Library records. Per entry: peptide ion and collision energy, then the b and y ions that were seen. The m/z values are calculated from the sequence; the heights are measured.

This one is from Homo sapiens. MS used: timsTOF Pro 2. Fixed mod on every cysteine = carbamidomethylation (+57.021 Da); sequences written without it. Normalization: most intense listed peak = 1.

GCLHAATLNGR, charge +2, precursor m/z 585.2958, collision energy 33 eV
468.202 | 0.32 <b4+> / 539.240 | 0.42 <b5+> / 560.315 | 0.43 <y5+> /
631.352 | 0.98 <y6+> / 702.389 | 0.80 <y7+> / 711.324 | 0.28 <b7+> /
839.448 | 1.00 <y8+> / 952.532 | 0.09 <y9+>

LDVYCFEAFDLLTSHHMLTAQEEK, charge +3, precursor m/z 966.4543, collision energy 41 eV
328.187 | 0.47 <b3+> / 405.198 | 0.32 <y3+> / 491.250 | 1.00 <b4+> /
533.257 | 0.36 <y4+> / 651.281 | 0.71 <b5+> / 655.812 | 0.53 <y11++> /
705.341 | 0.53 <y6+> / 706.335 | 0.60 <y12++> / 798.349 | 0.13 <b6+> /
818.425 | 0.46 <y7+> / 876.933 | 0.87 <y15++> / 927.392 | 0.33 <b7+> /
950.467 | 0.35 <y16++> / 985.986 | 0.53 <y17++> / 1050.507 | 0.78 <y18++> /
1086.525 | 0.43 <y9+> / 1124.041 | 0.94 <y19++> / 1204.057 | 0.59 <y20++> /
1285.588 | 0.62 <y21++>

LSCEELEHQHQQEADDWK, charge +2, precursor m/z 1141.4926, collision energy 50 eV
732.323 | 1.00 <b6+> / 861.366 | 0.37 <b7+> / 891.384 | 0.69 <y7+> /
1019.443 | 0.90 <y8+> / 1156.502 | 0.27 <y9+> / 1284.560 | 0.68 <y10+>

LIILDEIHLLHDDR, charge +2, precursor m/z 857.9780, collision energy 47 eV
227.175 | 0.28 <b2+> / 290.146 | 0.47 <y2+> / 340.259 | 0.60 <b3+> /
405.173 | 0.30 <y3+> / 542.232 | 0.94 <y4+> / 568.370 | 0.35 <b5+> /
655.316 | 0.73 <y5+> / 697.413 | 0.20 <b6+> / 768.400 | 0.86 <y6+> /
810.497 | 0.59 <b7+> / 905.459 | 1.00 <y7+> / 947.556 | 0.28 <b8+> /
1018.543 | 0.16 <y8+> / 1060.640 | 0.11 <b9+> / 1147.585 | 0.39 <y9+> /
1173.724 | 0.10 <b10+> / 1262.612 | 0.30 <y10+> / 1310.783 | 0.31 <b11+> /
1375.696 | 0.19 <y11+> / 1425.810 | 0.18 <b12+> / 1488.781 | 0.15 <y12+> /
1601.865 | 0.09 <y13+>

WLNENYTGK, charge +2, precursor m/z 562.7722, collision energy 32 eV
305.182 | 0.47 <y3+> / 582.288 | 1.00 <y5+> / 711.331 | 0.32 <y6+> /
825.374 | 0.49 <y7+> / 938.458 | 0.26 <y8+> / 978.432 | 0.33 <b8+>

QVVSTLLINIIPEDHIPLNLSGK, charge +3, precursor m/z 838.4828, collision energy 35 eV
228.134 | 1.00 <b2+> / 291.166 | 0.30 <y3+> / 327.203 | 0.53 <b3+> /
404.250 | 0.53 <y4+> / 515.282 | 0.26 <b5+> / 518.293 | 0.37 <y5+> /
628.366 | 0.32 <b6+> / 660.351 | 0.22 <y12++> / 716.893 | 0.73 <y13++> /
728.430 | 0.38 <y7+> / 741.451 | 0.59 <b7+> / 773.435 | 0.51 <y14++> /
830.457 | 0.37 <y15++> / 841.514 | 0.51 <y8+> / 854.535 | 0.36 <b8+> /
886.999 | 0.84 <y16++> / 943.541 | 0.40 <y17++> / 968.578 | 0.46 <b9+> /
978.573 | 0.30 <y9+> / 1000.083 | 0.57 <y18++> / 1050.607 | 0.51 <y19++> /
1094.123 | 0.68 <y20++> / 1143.657 | 0.23 <y21++> / 1319.695 | 0.30 <y12+>

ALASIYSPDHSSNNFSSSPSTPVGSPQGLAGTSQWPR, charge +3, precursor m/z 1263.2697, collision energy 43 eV
272.172 | 0.42 <y2+> / 619.345 | 0.31 <b6+> / 649.336 | 0.61 <y12++> /
673.342 | 0.37 <y5+> / 706.377 | 0.34 <b7+> / 721.363 | 0.38 <y14++> /
819.423 | 0.59 <y16++> / 831.411 | 0.34 <y7+> / 902.448 | 0.28 <y8+> /
961.990 | 0.39 <y19++> / 1005.506 | 0.52 <y20++> / 1049.022 | 0.57 <y21++> /
1072.553 | 0.26 <y10+> / 1174.046 | 1.00 <b23++> / 1246.072 | 0.35 <b25++> /
1637.839 | 0.05 <y16+>

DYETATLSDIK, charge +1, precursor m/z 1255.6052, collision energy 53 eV
279.098 | 0.49 <b2+> / 509.188 | 0.27 <b4+> / 575.340 | 0.34 <y5+> /
580.225 | 0.48 <b5+> / 676.388 | 0.32 <y6+> / 681.273 | 0.24 <b6+> /
747.425 | 0.26 <y7+> / 794.357 | 1.00 <b7+> / 848.472 | 0.42 <y8+> /
996.416 | 0.31 <b9+> / 1109.500 | 0.49 <b10+>

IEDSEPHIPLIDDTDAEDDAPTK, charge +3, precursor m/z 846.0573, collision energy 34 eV
243.134 | 0.52 <b2+> / 345.213 | 0.19 <y3+> / 404.677 | 0.45 <b7++> /
531.277 | 0.35 <y5+> / 574.235 | 0.37 <b5+> / 622.830 | 0.24 <b11++> /
646.304 | 0.04 <y6+> / 671.288 | 0.31 <b6+> / 680.343 | 0.43 <b12++> /
737.857 | 0.72 <b13++> / 775.347 | 0.80 <y7+> / 808.347 | 0.30 <b7+> /
808.370 | 0.43 <y15++> / 846.384 | 1.00 <y8+> / 921.431 | 0.44 <b8+> /
933.442 | 0.57 <y17++> / 961.411 | 0.40 <y9+> / 981.968 | 0.61 <y18++> /
1003.447 | 0.32 <b18++> / 1046.490 | 0.37 <y19++> / 1062.459 | 0.04 <y10+> /
1131.568 | 0.15 <b10+> / 1147.519 | 0.41 <y21++> / 1177.485 | 0.24 <y11+> /
1212.040 | 0.37 <y22++>

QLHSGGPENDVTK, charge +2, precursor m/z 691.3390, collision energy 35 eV
379.209 | 0.61 <b3+> / 462.256 | 1.00 <y4+> / 576.299 | 0.51 <y5+> /
802.394 | 0.32 <y7+> / 859.416 | 0.42 <y8+> / 916.437 | 0.75 <y9+> /
1003.469 | 0.70 <y10+> / 1140.528 | 0.57 <y11+> / 1253.612 | 0.30 <y12+>